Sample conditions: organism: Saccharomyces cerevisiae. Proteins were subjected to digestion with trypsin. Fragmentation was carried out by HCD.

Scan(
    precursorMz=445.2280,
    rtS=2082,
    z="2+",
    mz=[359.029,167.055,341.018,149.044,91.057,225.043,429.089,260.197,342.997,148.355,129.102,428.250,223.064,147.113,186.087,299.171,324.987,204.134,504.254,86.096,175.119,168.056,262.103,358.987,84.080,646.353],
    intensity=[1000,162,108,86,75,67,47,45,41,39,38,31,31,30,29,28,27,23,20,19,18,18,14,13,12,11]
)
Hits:
1) ASNLSQNR (confidence 90%)
Calculated mass: 888.4413 Da; Error: +0.1 ppm; Cleavages seen: 2 of 7; Observed mass: 888.441 Da; Order not fixed by the main ion series: A1-L4, S5-N7
Annotation: y4 = 504.25, imm L/I = 86.10, y1 = 175.12